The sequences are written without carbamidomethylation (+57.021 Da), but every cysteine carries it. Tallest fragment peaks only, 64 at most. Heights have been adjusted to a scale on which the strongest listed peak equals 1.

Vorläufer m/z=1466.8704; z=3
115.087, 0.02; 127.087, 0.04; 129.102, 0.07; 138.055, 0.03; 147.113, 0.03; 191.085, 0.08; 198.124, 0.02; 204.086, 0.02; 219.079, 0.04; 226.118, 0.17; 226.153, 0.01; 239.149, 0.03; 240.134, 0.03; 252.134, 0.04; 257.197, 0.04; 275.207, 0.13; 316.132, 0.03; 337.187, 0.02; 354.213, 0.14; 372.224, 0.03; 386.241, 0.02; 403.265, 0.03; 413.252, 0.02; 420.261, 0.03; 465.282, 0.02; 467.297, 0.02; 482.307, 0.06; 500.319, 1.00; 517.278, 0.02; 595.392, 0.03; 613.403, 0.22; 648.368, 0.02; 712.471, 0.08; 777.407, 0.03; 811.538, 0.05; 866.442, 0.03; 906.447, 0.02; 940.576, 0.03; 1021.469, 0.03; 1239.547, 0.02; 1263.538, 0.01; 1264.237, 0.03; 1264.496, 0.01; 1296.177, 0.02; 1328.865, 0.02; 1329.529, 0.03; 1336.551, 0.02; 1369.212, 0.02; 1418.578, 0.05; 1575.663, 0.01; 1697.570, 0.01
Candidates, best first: {"M(ox)APPPKEVEEDS(ph)EDEEMS(ph)EDEEDDS(ph)S(ph)GEEVVIPQKK": "75%"}
Neutral mass: 4397.589 Da
Peak labels:
y_1	147.11
y_2	275.21
y_3	403.27
y_4	500.32
y_5	613.40
y_6	712.47
y_7	811.54
y_8	940.58
y_13	1575.66
b_2	219.08
b_3	316.13
b_8	866.44
b_11	1239.55
y_1-H2O	129.10
y_2-H2O	257.20
y_3-NH3	386.24
y_4-H2O	482.31
b_3-CH4SO	252.13
a_2	191.09
PQ-CO internal	198.12
PQ internal	226.12
PK internal	226.15
PQK internal	354.21
PPPK internal	420.26
IPQK internal	467.30
PPPKEV internal	648.37

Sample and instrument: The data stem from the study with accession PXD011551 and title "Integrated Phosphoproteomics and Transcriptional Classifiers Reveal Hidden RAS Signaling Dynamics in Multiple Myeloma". Taxon: Homo sapiens. Sample conditions: health: multiple myeloma; strain: AMO-1; extract: phosphopeptide enrichment (Fe3+-IMAC). Digestion enzyme: trypsin. Instrument: Q Exactive Plus, HCD.